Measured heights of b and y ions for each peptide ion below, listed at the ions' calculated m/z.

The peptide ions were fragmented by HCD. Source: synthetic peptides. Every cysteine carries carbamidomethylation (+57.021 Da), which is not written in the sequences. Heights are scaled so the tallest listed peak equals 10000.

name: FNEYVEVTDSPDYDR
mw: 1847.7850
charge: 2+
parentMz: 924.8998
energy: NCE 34
mass_to_charge: [175.119, 262.119, 290.146, 391.161, 453.209, 554.225, 568.236, 653.293, 665.289, 752.321, 867.348, 968.396, 1067.464, 1196.507, 1295.575, 1458.638, 1587.681]
i: [4883, 6333, 602, 5781, 4263, 861, 330, 256, 1880, 10000, 2430, 6704, 5068, 7910, 5503, 2100, 864]
assignment: ["y1+", "b2+", "y2+", "b3+", "y3+", "b4+", "y4+", "b5+", "y5+", "y6+", "y7+", "y8+", "y9+", "y10+", "y11+", "y12+", "y13+"]

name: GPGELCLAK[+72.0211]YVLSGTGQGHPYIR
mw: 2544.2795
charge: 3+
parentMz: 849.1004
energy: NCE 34
mass_to_charge: [155.081, 175.119, 212.103, 288.203, 341.146, 343.193, 371.703, 451.266, 454.230, 464.243, 514.767, 543.278, 548.319, 586.794, 614.260, 630.818, 643.336, 685.378, 692.870, 727.344, 742.399, 774.402, 798.381, 870.458, 874.460, 909.979, 927.480, 966.521, 998.498, 1028.527, 1085.549, 1161.561, 1172.581, 1285.665, 1384.733, 1547.797, 1747.913, 1818.950]
i: [2078, 2512, 1726, 1022, 2551, 305, 119, 503, 1167, 438, 521, 737, 10000, 1597, 312, 175, 977, 1477, 415, 350, 2761, 412, 151, 1151, 674, 608, 3245, 416, 240, 1506, 5688, 281, 9512, 5986, 2703, 1976, 490, 189]
assignment: ["b2+", "y1+", "b3+", "y2+", "b4+", "y5++", "y6++", "y3+", "b5+", "y8++", "y9++", "y10++", "y4+", "y11++", "b6+", "b11++", "y12++", "y5+", "y13++", "b7+", "y6+", "y14++", "b8+", "y7+", "y15++", "y16++", "y8+", "y17++", "b9+", "y9+", "y10+", "b10+", "y11+", "y12+", "y13+", "y14+", "y15+", "y16+"]

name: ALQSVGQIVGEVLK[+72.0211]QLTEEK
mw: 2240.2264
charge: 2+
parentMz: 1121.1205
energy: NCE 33
mass_to_charge: [147.113, 185.128, 276.155, 313.187, 400.219, 405.198, 499.287, 506.246, 556.309, 619.330, 684.367, 747.388, 779.440, 797.452, 947.504, 1060.589, 1159.657, 1345.721, 1444.789, 1557.873, 1685.932, 1742.953]
i: [1967, 4014, 2456, 4192, 4749, 1327, 2179, 6104, 2075, 6406, 2330, 7427, 1147, 2515, 6094, 5000, 2908, 10000, 8071, 1464, 1254, 4824]
assignment: ["y1+", "b2+", "y2+", "b3+", "b4+", "y3+", "b5+", "y4+", "b6+", "y5+", "b7+", "y6+", "y13++", "b8+", "y7+", "y8+", "y9+", "y11+", "y12+", "y13+", "y14+", "y15+"]

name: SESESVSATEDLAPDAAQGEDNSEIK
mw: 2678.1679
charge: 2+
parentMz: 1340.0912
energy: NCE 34
mass_to_charge: [217.082, 304.114, 590.314, 891.405, 1090.501, 1161.538, 1373.618, 1444.655]
i: [2754, 1692, 1982, 4004, 1288, 3542, 10000, 2423]
assignment: ["b2+", "b3+", "y5+", "y8+", "y10+", "y11+", "y13+", "y14+"]

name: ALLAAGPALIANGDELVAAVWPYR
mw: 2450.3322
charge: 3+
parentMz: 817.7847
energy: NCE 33
mass_to_charge: [175.119, 185.128, 298.213, 369.250, 435.235, 440.287, 497.308, 594.361, 621.314, 665.398, 720.383, 778.482, 791.420, 837.436, 862.457, 891.566, 961.525, 1074.609, 1203.652, 1318.679, 1375.700, 1377.737, 1489.743, 1560.781, 1673.865]
i: [2974, 2900, 2815, 1477, 3516, 1219, 1002, 1288, 6836, 681, 3542, 1742, 5649, 820, 10000, 1259, 4143, 1174, 842, 387, 1043, 2058, 954, 884, 427]
assignment: ["y1+", "b2+", "b3+", "b4+", "y3+", "b5+", "b6+", "b7+", "y4+", "b8+", "y5+", "b9+", "y6+", "y15++", "y7+", "b10+", "y8+", "y9+", "y10+", "y11+", "y12+", "b15+", "y13+", "y14+", "y15+"]

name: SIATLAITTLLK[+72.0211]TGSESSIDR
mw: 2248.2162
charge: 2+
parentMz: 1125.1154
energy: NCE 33
mass_to_charge: [175.119, 201.123, 272.160, 290.146, 373.208, 403.230, 486.292, 490.262, 557.329, 577.294, 670.413, 706.337, 771.461, 793.369, 850.390, 951.438, 1151.554, 1264.638, 1377.722, 1478.770, 1579.817, 1692.901, 1763.938, 1877.023]
i: [3503, 1741, 1083, 811, 1482, 377, 653, 663, 2023, 2394, 1273, 788, 480, 1736, 5254, 9443, 9487, 10000, 5024, 5010, 9551, 4612, 4055, 801]
assignment: ["y1+", "b2+", "b3+", "y2+", "b4+", "y3+", "b5+", "y4+", "b6+", "y5+", "b7+", "y6+", "b8+", "y7+", "y8+", "y9+", "y10+", "y11+", "y12+", "y13+", "y14+", "y15+", "y16+", "y17+"]

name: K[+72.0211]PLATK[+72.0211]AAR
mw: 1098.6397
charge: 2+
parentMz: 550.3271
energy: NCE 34
mass_to_charge: [175.119, 246.156, 309.682, 317.193, 345.201, 401.743, 517.309, 618.357, 689.394, 802.478, 899.531]
i: [1060, 285, 254, 712, 181, 85, 961, 3281, 6543, 10000, 121]
assignment: ["y1+", "y2+", "y5++", "y3+", "y6++", "y7++", "y4+", "y5+", "y6+", "y7+", "y8+"]

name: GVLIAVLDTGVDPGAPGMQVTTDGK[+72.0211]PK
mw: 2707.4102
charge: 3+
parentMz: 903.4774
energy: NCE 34
mass_to_charge: [147.113, 157.097, 244.166, 270.181, 383.265, 444.282, 454.302, 501.303, 553.371, 616.330, 665.837, 666.455, 717.378, 778.393, 818.425, 882.529, 917.494, 1045.552, 1176.593, 1233.614, 1330.667, 1555.778]
i: [2162, 1398, 8018, 6514, 1625, 1687, 4558, 5039, 4788, 2104, 10000, 1454, 3157, 1705, 8628, 1108, 5444, 3569, 1368, 2764, 9976, 1814]
assignment: ["y1+", "b2+", "y2+", "b3+", "b4+", "y3+", "b5+", "y4+", "b6+", "y5+", "y12++", "b7+", "y6+", "y15++", "y7+", "b9+", "y8+", "y9+", "y10+", "y11+", "y12+", "y15+"]

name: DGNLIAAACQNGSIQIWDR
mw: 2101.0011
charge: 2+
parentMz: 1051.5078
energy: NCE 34
mass_to_charge: [173.056, 175.119, 287.099, 290.146, 400.183, 476.225, 589.309, 717.368, 830.452, 974.505, 1088.548, 1216.607, 1376.638, 1447.675, 1518.712, 1589.749, 1702.833]
i: [901, 7051, 10000, 961, 3516, 3093, 1400, 1835, 594, 1259, 1223, 1545, 2710, 3206, 2942, 4580, 894]
assignment: ["b2+", "y1+", "b3+", "y2+", "b4+", "y3+", "y4+", "y5+", "y6+", "y8+", "y9+", "y10+", "y11+", "y12+", "y13+", "y14+", "y15+"]

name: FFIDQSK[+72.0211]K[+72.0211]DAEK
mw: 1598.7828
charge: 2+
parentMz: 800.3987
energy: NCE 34
mass_to_charge: [147.113, 276.155, 295.144, 347.193, 462.219, 523.255, 662.336, 862.452, 949.484, 1077.542, 1192.569, 1305.653, 1452.722]
i: [2947, 870, 8232, 1476, 2773, 709, 3987, 2347, 5713, 2283, 10000, 5806, 566]
assignment: ["y1+", "y2+", "b2+", "y3+", "y4+", "b4+", "y5+", "y6+", "y7+", "y8+", "y9+", "y10+", "y11+"]

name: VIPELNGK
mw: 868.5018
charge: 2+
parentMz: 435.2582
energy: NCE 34
mass_to_charge: [147.113, 204.134, 213.160, 318.177, 329.182, 431.261, 560.304, 657.357]
i: [1763, 2170, 1678, 3645, 7720, 4810, 5088, 10000]
assignment: ["y1+", "y2+", "b2+", "y3+", "y6++", "y4+", "y5+", "y6+"]

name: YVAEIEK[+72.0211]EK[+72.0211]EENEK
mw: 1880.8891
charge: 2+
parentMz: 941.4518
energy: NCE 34
mass_to_charge: [147.113, 263.139, 276.155, 334.176, 390.198, 463.219, 519.241, 576.303, 648.284, 682.335, 848.400, 977.442, 1177.558, 1306.601, 1419.685, 1548.728, 1619.765]
i: [1293, 10000, 1029, 3850, 2839, 3665, 3071, 447, 3406, 401, 5029, 4409, 4512, 6943, 3796, 1893, 3735]
assignment: ["y1+", "b2+", "y2+", "b3+", "y3+", "b4+", "y4+", "b5+", "y5+", "b10++", "y6+", "y7+", "y8+", "y9+", "y10+", "y11+", "y12+"]

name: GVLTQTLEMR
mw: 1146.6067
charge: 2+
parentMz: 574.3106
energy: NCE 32
mass_to_charge: [157.097, 175.119, 270.181, 306.159, 371.229, 435.202, 439.724, 499.287, 548.286, 649.334, 777.392, 878.440, 973.502, 991.524]
i: [4922, 9688, 3276, 1663, 828, 2283, 285, 117, 1829, 6001, 6406, 10000, 331, 4988]
assignment: ["b2+", "y1+", "b3+", "y2+", "b4+", "y3+", "y7++", "b5+", "y4+", "y5+", "y6+", "y7+", "b9+", "y8+"]